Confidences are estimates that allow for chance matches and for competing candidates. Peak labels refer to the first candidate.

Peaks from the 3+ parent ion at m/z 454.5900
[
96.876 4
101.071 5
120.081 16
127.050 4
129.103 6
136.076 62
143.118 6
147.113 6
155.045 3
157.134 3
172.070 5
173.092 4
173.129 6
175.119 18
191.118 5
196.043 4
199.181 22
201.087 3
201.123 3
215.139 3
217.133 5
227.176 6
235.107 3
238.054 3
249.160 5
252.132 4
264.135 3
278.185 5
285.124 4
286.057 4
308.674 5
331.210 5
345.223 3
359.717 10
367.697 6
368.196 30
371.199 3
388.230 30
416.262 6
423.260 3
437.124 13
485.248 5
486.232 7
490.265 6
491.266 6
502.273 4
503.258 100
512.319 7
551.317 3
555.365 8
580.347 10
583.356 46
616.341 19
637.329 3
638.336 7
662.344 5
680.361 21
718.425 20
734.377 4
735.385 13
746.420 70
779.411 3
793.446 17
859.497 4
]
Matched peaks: y1 175.119, y3 331.210, y4 388.230, y5 503.258, y5++ 252.132, y6 616.341, y6++ 308.674, y7 779.411, b4 512.319, b5 583.356, b6 746.420, b7 859.497, y5-NH3 486.232, b3-H2O++ 191.118, a5 555.365, a6 718.425, int(AY) 235.107, imm. Y 136.076
Assignment: LRELAYLN[Deamidated]GGVR (high, 99%)
Modifications: deamidation on N8 | Calculated monoisotopic mass: 1360.7463 Da | Cleavages seen: 7 of 11 | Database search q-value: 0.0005 | Precursor neutral mass: 1360.748 Da

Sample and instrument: The sample: organism: Synechococcus; treatment: cyanophage infection. Enzyme used for proteolysis: trypsin. Spectra from Q Exactive, fragmentation method HCD.